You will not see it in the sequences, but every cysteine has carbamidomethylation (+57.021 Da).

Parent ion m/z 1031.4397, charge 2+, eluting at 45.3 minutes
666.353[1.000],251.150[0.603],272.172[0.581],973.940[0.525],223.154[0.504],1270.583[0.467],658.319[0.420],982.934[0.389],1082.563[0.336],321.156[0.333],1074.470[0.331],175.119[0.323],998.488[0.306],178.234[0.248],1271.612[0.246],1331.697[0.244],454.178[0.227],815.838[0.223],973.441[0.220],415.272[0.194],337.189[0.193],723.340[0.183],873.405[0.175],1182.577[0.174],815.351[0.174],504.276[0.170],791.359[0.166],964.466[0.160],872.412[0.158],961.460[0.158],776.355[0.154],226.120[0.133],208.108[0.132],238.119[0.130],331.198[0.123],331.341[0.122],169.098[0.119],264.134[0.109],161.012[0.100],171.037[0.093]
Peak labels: 175.119 (y1 +R), 272.172 (y2 +P), 658.319 (y5 +QEE), 872.412 (y7 +VD), 1074.470 (y9 +SD), 1270.583 (y11 +PV), 226.120 (b2 +QP), 815.838 (y15-18^2+), 208.108 (b2-18), 454.178 (b5-17), 791.359 (b9-98)
Candidate: QPGMGPGS[Phospho]PVSDVDQEEPR
Confidence: 90%
Mods: phosphorylation on S8
Molecular formula: C81H129N24O35PS
Mass error: +6.7 ppm
Intensity explained: 30%
Backbone bonds with an ion: 7 of 18
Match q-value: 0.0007
Taxon: Mus musculus

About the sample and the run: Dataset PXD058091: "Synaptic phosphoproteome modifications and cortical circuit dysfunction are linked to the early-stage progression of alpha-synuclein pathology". Origin (species): Mus musculus. Experimental condition: strain: C57; material: sensorimotor cortex homogenate; treatment: monomeric alpha-synuclein (control); time: 3 months post-injection; extract: phosphopeptide enrichment (PolyMAC). The proteins underwent trypsin digestion. Acquisition details: instrument Orbitrap Fusion Lumos, fragmentation HCD.